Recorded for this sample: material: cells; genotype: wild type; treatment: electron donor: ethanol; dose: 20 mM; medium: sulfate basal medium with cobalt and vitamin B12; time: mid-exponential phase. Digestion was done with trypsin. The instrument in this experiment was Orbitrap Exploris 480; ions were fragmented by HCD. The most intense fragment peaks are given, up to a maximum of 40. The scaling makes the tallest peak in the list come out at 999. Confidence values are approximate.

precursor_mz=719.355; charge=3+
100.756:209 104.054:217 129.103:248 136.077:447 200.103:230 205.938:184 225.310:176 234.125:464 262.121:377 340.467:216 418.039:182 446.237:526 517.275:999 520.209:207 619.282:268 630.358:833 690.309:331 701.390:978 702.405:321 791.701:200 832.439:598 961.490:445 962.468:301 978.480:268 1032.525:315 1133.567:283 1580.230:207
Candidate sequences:
* NFEEVALGYTAEMALAEAAR | 0.99
Modifications: none
Calculated monoisotopic mass: 2155.0256 Da
Bond coverage: 12 of 19
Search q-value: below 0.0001
Source protein: Glutamate synthase (NADPH), homotetrameric (gltA, A0A4P6HJ32)
Observed mass: 2155.043 Da
Order taken from the database: N1-F2, L7-Y9, E17-R20
Explained peaks:
104.054: Imm-M
136.077: Imm-Y
234.125: a2
262.121: b2
446.237: y4
517.275: y5
520.209: b4
619.282: b5
630.358: y6
690.309: b6
701.390: y7
832.439: y8
961.490: y9
1032.525: y10
1133.567: y11